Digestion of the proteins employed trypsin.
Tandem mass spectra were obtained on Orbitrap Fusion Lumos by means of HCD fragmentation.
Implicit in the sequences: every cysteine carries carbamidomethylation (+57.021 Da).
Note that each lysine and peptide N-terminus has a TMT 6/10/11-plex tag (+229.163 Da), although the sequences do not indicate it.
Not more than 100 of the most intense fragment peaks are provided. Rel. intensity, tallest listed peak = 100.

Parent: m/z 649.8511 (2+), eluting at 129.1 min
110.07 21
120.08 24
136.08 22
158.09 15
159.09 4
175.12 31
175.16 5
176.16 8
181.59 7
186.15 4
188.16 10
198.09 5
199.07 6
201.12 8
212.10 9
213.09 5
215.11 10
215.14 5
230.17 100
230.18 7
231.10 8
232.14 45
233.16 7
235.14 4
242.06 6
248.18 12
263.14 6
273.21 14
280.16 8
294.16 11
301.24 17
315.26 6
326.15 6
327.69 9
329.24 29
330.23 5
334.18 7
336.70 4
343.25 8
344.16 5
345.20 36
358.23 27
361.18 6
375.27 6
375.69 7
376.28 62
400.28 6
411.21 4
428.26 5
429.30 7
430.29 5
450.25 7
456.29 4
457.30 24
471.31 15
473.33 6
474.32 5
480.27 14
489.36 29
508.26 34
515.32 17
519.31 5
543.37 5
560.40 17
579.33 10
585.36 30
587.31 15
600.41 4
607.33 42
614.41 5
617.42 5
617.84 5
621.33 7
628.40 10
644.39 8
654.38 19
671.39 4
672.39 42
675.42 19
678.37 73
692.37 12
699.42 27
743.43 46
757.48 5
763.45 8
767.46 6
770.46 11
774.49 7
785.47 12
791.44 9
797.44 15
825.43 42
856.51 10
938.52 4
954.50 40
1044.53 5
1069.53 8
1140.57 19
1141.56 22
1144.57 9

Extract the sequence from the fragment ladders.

A precursor at m/z 649.8511 with charge 2+ means a neutral mass of 1297.688 Da.

In the y series, reading runs from the C-terminus and begins at water plus a proton (19.018):
y1 175.12: +156.10 = R
y2 232.14: +57.02 = G
y3 361.18: +129.04 = E
y5 621.33: +260.15 = a gap that may be F + L/I (this step gives no order)
y6 692.37: +71.04 = A
y7 791.44: +99.07 = V
y8 954.50: +163.06 = Y
From the last y ion up to MH+: 344.19 = D with the terminal +229.16

Reading from the N-terminal end, the b series starts at a proton (1.007):
b1 345.20: +344.19 = D with the terminal +229.16
b2 508.26: +163.06 = Y
b3 607.33: +99.07 = V
b4 678.37: +71.04 = A
b5 825.43: +147.06 = F
b6 938.52: +113.09 = L/I
From the last b ion to the whole peptide (MH+ - H2O): 342.16 = a gap that may be R + W (this step gives no order)

Peptide match DYVAFIEGR; calc. mass 1297.687 Da. The mass differences alone cannot distinguish L from I.

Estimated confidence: almost certain, 99%
Matched peaks:
- y1, 175.12
- y2, 232.14
- y3, 361.18
- y5, 621.33
- y6, 692.37
- y7, 791.44
- y8, 954.50
- b1, 345.20
- b2, 508.26
- b3, 607.33
- b4, 678.37
- b5, 825.43
- b6, 938.52
- y1-NH3, 158.09
- y2-NH3, 215.11
- y3-NH3, 344.16
- a2, 480.27
- a3, 579.33
- a5, 797.44
- int. YVA, 334.18
- imm F, 120.08
- imm Y, 136.08
- tag ion, 230.17
Likely also present: QVQSLTCEVDALK, charge 3, m/z 650.36; its peaks: y1 376.28, b2 457.30, y2 489.36, y3 560.40, b3 585.36, b4 672.39, y4 675.42, y5 774.49, b5 785.47